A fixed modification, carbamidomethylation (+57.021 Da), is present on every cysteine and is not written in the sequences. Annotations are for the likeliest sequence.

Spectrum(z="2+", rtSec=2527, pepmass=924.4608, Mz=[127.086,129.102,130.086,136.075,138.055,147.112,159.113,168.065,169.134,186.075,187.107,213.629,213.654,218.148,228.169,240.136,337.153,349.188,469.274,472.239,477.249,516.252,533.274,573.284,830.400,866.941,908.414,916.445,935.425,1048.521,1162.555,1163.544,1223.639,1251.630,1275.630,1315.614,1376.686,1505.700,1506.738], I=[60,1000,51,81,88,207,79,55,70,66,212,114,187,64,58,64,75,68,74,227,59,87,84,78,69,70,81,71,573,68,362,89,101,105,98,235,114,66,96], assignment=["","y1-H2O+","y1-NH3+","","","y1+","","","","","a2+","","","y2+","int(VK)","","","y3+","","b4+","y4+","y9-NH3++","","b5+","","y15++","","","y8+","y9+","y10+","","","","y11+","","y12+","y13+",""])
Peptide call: DVKETINISNEQQMAK (0.99)
Modifications: none | Elemental formula: C76H130N22O29S | Theoretical neutral mass: 1846.9095 Da | Matched intensity: 64% | Measured neutral mass: 1846.907 Da | Stretches of unproven order: V2-K3, S9-Q12

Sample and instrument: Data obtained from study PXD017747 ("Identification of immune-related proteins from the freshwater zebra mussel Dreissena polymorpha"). Sample species: Dreissena polymorpha. Protease used: trypsin. The peptides were measured on Q Exactive HF.